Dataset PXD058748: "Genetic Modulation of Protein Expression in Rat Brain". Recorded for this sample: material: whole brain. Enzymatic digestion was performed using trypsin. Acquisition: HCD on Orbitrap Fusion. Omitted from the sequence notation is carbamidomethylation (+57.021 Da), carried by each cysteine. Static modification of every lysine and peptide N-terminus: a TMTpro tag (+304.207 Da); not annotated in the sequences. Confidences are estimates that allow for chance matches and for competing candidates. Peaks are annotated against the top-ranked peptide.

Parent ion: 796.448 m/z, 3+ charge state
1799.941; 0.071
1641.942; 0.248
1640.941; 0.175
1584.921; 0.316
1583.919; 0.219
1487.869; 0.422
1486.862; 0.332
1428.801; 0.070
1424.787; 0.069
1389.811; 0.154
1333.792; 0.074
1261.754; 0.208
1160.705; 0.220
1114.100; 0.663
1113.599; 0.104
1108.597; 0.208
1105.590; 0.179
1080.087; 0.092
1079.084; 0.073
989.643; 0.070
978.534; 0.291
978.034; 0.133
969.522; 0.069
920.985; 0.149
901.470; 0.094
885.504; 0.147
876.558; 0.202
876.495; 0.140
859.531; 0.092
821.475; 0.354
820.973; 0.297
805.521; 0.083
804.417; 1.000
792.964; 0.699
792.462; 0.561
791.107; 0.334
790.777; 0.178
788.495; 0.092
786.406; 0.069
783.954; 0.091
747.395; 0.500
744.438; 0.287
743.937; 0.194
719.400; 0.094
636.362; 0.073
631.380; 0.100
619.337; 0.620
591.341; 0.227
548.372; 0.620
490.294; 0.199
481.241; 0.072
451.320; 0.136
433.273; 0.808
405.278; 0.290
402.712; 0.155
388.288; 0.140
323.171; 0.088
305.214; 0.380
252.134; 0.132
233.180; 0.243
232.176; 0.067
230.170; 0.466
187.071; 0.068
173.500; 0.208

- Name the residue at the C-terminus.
  K, that is, lysine.

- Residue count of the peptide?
  18 residues in total.

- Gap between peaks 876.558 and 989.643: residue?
  Measured gap 113.085 versus residue mass 113.084: a match to leucine or isoleucine (L/I).

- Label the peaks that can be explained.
  187.071 int. GE, 252.134 int. GPP, 305.214 tag ion, 323.171 int. PPGA, 405.278 a1, 433.273 b1, 451.320 y1, 481.241 int. PPGATG, 490.294 b2, 548.372 y2, 591.341 a3, 619.337 b3, 631.380 y9^2, 719.400 a4, 743.937 y12^2, 744.438 y12^2 M+1, 747.395 b4, 783.954 y13-17^2, 786.406 b5-18, 788.495 y4-17, 790.777 p-17^3, 791.107 p-17^3 M+1, 792.462 y13^2, 792.964 y13^2 M+1, 804.417 b5, 805.521 y4, 820.973 y14^2, 821.475 y14^2 M+1, 859.531 y5-17, 876.495 y15-17^2, 876.558 y5, 901.470 b6, 969.522 y17-17^2, 978.034 y17^2, 978.534 y17^2 M+1, 989.643 y6, 1160.705 y8, 1261.754 y9, 1389.811 y11, 1486.862 y12, 1487.869 y12 M+1, 1583.919 y13, 1584.921 y13 M+1, 1640.941 y14, 1641.942 y14 M+1

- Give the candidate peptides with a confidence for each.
  QGEQGPPGATGNIATRPK (confidence 99%)

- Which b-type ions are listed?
  b1, b2, b3, b4, b5 and b6.

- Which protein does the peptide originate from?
  Muscular LMNA-interacting protein (Mlip, A0A096MK47), residues 139 to 156 (shared; other genes: 1).

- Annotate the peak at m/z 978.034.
  Identity of m/z 978.034: y17^2 - the last 17 residues (GEQGPPGATGNIATRPK), charge 2+.

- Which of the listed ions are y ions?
  y1, y2, y4, y5, y6, y8, y9, y11, y12, y13, y14 and y17.